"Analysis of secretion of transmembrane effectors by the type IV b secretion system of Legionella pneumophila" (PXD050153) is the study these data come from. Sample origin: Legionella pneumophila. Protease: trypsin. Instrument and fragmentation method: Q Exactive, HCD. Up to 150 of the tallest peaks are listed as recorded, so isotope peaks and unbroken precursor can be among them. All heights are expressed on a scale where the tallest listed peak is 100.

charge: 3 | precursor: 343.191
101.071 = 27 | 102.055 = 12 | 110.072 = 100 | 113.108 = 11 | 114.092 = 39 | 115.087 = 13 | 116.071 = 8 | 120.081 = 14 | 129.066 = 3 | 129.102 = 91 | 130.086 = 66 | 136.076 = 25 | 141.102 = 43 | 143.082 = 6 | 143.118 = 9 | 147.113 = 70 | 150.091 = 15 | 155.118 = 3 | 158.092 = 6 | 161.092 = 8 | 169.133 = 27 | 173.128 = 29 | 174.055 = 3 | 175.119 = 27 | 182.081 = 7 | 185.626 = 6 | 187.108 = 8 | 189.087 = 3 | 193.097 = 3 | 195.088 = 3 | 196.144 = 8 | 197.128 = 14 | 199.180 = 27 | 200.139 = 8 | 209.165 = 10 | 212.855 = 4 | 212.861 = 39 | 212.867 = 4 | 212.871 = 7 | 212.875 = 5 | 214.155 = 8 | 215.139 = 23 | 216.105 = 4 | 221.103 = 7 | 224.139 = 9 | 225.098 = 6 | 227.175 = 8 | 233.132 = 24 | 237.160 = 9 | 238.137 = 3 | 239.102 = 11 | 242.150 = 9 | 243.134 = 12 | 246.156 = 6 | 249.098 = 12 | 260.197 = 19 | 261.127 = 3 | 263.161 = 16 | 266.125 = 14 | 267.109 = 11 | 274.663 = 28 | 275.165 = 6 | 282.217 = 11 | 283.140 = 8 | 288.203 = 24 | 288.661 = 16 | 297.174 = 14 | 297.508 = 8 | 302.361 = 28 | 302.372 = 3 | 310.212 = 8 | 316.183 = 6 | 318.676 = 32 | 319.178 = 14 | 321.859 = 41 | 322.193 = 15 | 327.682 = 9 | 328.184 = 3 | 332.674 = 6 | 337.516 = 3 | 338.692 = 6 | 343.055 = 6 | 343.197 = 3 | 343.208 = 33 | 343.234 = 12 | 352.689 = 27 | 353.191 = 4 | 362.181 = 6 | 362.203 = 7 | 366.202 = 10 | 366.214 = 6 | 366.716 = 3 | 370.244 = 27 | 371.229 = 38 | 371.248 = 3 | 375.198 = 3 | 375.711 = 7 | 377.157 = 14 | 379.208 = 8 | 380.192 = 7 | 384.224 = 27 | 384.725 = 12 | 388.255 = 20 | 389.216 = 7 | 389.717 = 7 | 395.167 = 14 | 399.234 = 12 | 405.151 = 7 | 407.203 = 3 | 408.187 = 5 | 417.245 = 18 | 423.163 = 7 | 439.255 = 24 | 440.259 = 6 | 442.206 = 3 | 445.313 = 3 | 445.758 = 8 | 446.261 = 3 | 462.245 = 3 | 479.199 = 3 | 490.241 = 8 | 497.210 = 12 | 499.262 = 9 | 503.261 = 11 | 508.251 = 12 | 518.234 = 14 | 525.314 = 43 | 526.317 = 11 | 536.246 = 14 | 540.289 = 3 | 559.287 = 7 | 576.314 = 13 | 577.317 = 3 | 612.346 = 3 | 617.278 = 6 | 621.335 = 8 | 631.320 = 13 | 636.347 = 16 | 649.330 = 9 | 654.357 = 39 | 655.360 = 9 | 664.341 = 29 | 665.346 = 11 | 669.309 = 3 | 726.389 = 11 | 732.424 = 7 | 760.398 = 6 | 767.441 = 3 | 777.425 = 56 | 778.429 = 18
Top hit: M[Oxidation]LIEHQIK
Confidence: 99%
Other contenders: n/a
Mods: oxidation on M1
Calculated monoisotopic mass: 1026.5532 Da
Cleavages seen: 6 of 7
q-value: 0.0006
Matched peaks: 101.071 imm Q | 102.055 imm E | 110.072 imm H | 129.102 y1-H2O | 130.086 y1-NH3 | 147.113 y1 | 197.128 b2-CH4SO | 233.132 a2 | 260.197 y2 | 261.127 b2 | 263.161 y4^2 | 310.212 b3-CH4SO | 318.676 y5-H2O^2 | 319.178 y5-H2O^2 isotope | 321.859 precursor-CH4SO^3 | 322.193 precursor-CH4SO^3 isotope | 327.682 y5^2 | 328.184 y5^2 isotope | 337.516 precursor-NH3^3 | 362.181 int. IEH-H2O | 370.244 y3-H2O | 371.229 y3-NH3 | 371.248 y3-H2O isotope | 375.711 y6-NH3^2 | 377.157 int. EHQ-H2O | 379.208 int. HQI | 380.192 int. IEH | 384.224 y6^2 | 384.725 y6^2 isotope | 388.255 y3 | 395.167 int. EHQ | 439.255 b4-CH4SO | 440.259 b4-CH4SO isotope | 508.251 int. IEHQ | 525.314 y4 | 526.317 y4 isotope | 576.314 b5-CH4SO | 577.317 b5-CH4SO isotope | 636.347 y5-H2O | 654.357 y5 | 655.360 y5 isotope | 767.441 y6